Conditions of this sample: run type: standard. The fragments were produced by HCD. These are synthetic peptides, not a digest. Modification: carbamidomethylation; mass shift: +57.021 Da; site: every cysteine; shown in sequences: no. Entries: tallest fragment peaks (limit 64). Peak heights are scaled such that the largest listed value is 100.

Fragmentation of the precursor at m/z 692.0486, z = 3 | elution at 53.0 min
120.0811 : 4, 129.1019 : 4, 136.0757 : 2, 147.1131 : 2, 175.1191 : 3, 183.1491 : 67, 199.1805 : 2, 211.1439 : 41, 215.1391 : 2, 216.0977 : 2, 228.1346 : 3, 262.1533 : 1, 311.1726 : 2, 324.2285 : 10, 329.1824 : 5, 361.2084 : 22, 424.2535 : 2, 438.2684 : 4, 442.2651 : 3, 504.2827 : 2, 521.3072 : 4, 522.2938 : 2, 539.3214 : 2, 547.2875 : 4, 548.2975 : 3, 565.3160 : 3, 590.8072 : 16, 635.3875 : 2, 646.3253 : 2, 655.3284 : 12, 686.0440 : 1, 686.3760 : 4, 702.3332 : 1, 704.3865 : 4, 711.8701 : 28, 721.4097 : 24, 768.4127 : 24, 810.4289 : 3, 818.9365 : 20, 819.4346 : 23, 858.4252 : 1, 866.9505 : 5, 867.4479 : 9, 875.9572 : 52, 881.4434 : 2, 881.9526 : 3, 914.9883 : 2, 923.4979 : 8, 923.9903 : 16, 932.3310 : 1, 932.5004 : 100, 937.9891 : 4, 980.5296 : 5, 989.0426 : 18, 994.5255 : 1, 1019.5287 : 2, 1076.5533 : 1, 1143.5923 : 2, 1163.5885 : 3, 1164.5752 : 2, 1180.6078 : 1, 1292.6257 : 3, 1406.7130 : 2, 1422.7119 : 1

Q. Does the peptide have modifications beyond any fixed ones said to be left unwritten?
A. Modifications to report: none.

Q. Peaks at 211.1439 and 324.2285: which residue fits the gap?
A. Gap: 113.0846 | Match: leucine or isoleucine (L/I) | Residue mass: 113.0841

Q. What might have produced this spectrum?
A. PILNTLLESGSLDGVFRSR 0.99

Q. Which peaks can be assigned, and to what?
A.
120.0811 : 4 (immonium F), 129.1019 : 4 (none), 136.0757 : 2 (none), 147.1131 : 2 (none), 175.1191 : 3 (y1), 183.1491 : 67 (a2), 199.1805 : 2 (none), 211.1439 : 41 (b2), 215.1391 : 2 (int. TL), 216.0977 : 2 (int. NT), 228.1346 : 3 (int. LN), 262.1533 : 1 (y2), 311.1726 : 2 (int. LNT-18), 324.2285 : 10 (b3), 329.1824 : 5 (int. LNT), 361.2084 : 22 (y6^2+), 424.2535 : 2 (none), 438.2684 : 4 (b4), 442.2651 : 3 (int. ILNT), 504.2827 : 2 (none), 521.3072 : 4 (b5-18), 522.2938 : 2 (b5-17), 539.3214 : 2 (b5), 547.2875 : 4 (y10^2+), 548.2975 : 3 (y4-17), 565.3160 : 3 (y4), 590.8072 : 16 (y11^2+), 635.3875 : 2 (none), 646.3253 : 2 (y12-18^2+), 655.3284 : 12 (y12^2+), 686.0440 : 1 (p-18^3+), 686.3760 : 4 (p-17^3+), 702.3332 : 1 (none), 704.3865 : 4 (y6-17), 711.8701 : 28 (y13^2+), 721.4097 : 24 (y6), 768.4127 : 24 (y14^2+), 810.4289 : 3 (y15-17^2+), 818.9365 : 20 (y15^2+), 819.4346 : 23 (y15^2+ isotope), 858.4252 : 1 (none), 866.9505 : 5 (y16-18^2+), 867.4479 : 9 (y16-17^2+), 875.9572 : 52 (y16^2+), 881.4434 : 2 (none), 881.9526 : 3 (none), 914.9883 : 2 (none), 923.4979 : 8 (y17-18^2+), 923.9903 : 16 (y17-17^2+), 932.3310 : 1 (none), 932.5004 : 100 (y17^2+), 937.9891 : 4 (none), 980.5296 : 5 (y18-17^2+), 989.0426 : 18 (y18^2+), 994.5255 : 1 (none), 1019.5287 : 2 (y9-17), 1076.5533 : 1 (y10-17), 1143.5923 : 2 (none), 1163.5885 : 3 (y11-17), 1164.5752 : 2 (none), 1180.6078 : 1 (y11), 1292.6257 : 3 (y12-17), 1406.7130 : 2 (none), 1422.7119 : 1 (none)

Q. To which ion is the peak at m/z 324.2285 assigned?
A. m/z 324.2285 represents b3, namely the first 3 residues (PIL), charge 1+.

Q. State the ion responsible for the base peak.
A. m/z 932.5004 is assigned as y17^2+, that is, the last 17 residues (LNTLLESGSLDGVFRSR), charge 2+.

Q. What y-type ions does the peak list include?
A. y1, y2, y4, y6, y10, y11, y12, y13, y14, y15, y16, y17 and y18.

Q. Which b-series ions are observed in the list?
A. b2, b3, b4 and b5.